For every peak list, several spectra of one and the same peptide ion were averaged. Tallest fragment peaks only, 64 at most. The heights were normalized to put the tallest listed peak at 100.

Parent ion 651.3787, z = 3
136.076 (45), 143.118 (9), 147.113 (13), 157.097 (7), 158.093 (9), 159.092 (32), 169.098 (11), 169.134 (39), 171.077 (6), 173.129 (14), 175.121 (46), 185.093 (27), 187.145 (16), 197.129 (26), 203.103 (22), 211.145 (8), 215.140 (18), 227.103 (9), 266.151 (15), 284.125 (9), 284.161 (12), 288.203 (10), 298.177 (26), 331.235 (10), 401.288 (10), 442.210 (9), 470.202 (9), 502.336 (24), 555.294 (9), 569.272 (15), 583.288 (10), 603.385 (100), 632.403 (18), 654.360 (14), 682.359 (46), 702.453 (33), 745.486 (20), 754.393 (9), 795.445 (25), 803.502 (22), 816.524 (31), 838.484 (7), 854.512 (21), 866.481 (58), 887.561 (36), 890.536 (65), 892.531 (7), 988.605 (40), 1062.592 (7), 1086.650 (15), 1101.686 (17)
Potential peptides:
1) LPEGWVIAPVSTVTTLIR (confidence 99%)
Chemical formula: C91H150N22O25
Calculated mass: 1951.1142 Da
Intensity explained: 70%
Explained peaks: 175.12 [y1], 288.20 [y2], 401.29 [y3], 502.34 [y4], 603.39 [y5], 702.45 [y6], 803.50 [y7], 890.54 [y8], 1086.65 [y10], 211.15 [b2], 583.29 [b5], 682.36 [b6], 795.45 [b7], 866.48 [b8], 1062.59 [b10], 158.09 [y1-NH3], 555.29 [a5], 654.36 [a6], 838.48 [a8], 169.10 [internal AP], 169.13 [internal PV-CO], 185.09 [internal TT-H2O], 187.15 [internal TL-CO], 197.13 [internal PV], 203.10 [internal TT], 215.14 [internal TL], 227.10 [internal PE], 266.15 [internal PVS-H2O], 284.13 [internal PEG], 284.16 [internal PVS], 470.20 [internal PEGW], 569.27 [internal PEGWV], 159.09 [W immonium]

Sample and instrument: The sample under study is from Escherichia coli. Fragment ions were generated by HCD.